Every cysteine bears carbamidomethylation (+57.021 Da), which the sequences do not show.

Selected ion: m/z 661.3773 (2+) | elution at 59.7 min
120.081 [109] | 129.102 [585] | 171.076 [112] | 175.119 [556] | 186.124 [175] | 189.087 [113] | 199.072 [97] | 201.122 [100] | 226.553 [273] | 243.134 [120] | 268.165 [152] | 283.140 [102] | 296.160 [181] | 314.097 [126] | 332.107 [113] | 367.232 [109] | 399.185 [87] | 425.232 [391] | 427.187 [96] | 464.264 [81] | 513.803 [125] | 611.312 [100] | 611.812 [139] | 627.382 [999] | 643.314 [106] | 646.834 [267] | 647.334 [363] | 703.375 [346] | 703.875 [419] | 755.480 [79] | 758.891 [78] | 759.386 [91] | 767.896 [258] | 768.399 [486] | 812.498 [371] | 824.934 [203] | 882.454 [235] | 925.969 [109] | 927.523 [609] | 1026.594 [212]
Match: (-17.03)-QAIVDGKPLIER
Certainty: secure
Bonds covered: 6 of 11; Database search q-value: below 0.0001; Source protein: Ion-translocating oxidoreductase complex subunit C (rnfC, H9U9Z4); Species: Fervidobacterium pennivorans; Observed mass: 1320.740 Da; Residues the ladder does not order: Q1-I3, P8-E11
Interpreted peaks: 175.119 is y1, 268.165 is a3, 296.160 is b3, 464.264 is y8^2, 513.803 is y9^2, 627.382 is y5, 755.480 is y6, 812.498 is y7, 927.523 is y8, 1026.594 is y9

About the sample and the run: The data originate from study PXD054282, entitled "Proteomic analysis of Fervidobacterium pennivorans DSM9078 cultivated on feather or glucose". Organism(s): Fervidobacterium pennivorans DSM 9078. Proteins were subjected to digestion with trypsin. Instrument | Orbitrap Exploris 480.